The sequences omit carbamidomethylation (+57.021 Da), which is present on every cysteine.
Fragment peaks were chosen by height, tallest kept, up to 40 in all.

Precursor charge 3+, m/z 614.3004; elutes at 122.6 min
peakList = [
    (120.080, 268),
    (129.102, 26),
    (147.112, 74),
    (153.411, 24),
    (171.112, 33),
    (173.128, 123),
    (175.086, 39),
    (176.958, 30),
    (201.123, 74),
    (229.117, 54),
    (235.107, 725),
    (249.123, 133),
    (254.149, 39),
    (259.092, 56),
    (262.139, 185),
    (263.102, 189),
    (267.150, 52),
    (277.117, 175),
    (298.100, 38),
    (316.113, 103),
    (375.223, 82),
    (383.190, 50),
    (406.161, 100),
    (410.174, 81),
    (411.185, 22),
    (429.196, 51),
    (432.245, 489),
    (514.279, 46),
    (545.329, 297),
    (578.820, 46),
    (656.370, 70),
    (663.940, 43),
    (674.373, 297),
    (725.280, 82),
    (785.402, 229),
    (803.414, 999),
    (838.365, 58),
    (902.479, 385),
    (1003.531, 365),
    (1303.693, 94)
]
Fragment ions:
y7: 803.414
a2: 235.107
y4: 432.245
y8: 902.479
y9: 1003.531
y5: 545.329
y6: 674.373
F immonium: 120.080
y7-H2O: 785.402
b2: 263.102
y2: 262.139
internal FE: 277.117
internal FE-CO: 249.123
internal TV-CO: 173.128
internal EEG: 316.113
internal FEE: 406.161
y3: 375.223
b6: 725.280
b3: 410.174
internal TV: 201.123
y1: 147.112
y6-H2O: 656.370
b7: 838.365
internal EE: 259.092
internal VE: 229.117
internal EEGL: 429.196
internal GL: 171.112
y1-H2O: 129.102
Match: DFFEEGLTVEEIGLDK
Reliability: 0.99
Competing matches: -
Chemical formula: C83H125N17O30; Theoretical neutral mass: 1839.8778 Da; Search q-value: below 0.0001; Protein's organism: Staphylococcus aureus; Measured neutral mass: 1839.879 Da; Order taken from the database: D1-F2, E4-G6

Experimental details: The sample derives from Staphylococcus aureus. The digest was prepared with trypsin. Acquired on Orbitrap Fusion Lumos.